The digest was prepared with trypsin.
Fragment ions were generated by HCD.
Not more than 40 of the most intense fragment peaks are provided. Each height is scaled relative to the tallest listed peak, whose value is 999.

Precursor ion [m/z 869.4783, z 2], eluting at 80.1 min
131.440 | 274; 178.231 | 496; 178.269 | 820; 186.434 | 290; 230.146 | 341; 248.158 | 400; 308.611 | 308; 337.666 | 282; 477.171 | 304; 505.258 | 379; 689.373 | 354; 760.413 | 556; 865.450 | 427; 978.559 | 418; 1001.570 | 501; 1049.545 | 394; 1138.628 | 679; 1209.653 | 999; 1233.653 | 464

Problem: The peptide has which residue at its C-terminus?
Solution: Lysine, written K.

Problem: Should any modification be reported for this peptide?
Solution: No, none to report.

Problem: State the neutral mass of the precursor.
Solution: A neutral mass of 1736.942 Da follows from (m/z − 1.00728) × 2.

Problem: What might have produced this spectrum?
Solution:
1. TTLNVAHQIALAEQTK (secure, 99%)

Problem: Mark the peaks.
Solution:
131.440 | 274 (none); 178.231 | 496 (none); 178.269 | 820 (none); 186.434 | 290 (none); 230.146 | 341 (y2-H2O); 248.158 | 400 (y2); 308.611 | 308 (none); 337.666 | 282 (none); 477.171 | 304 (none); 505.258 | 379 (y4); 689.373 | 354 (y6); 760.413 | 556 (y7); 865.450 | 427 (b8); 978.559 | 418 (none); 1001.570 | 501 (y9); 1049.545 | 394 (none); 1138.628 | 679 (y10); 1209.653 | 999 (y11); 1233.653 | 464 (none)

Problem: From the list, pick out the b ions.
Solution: b8.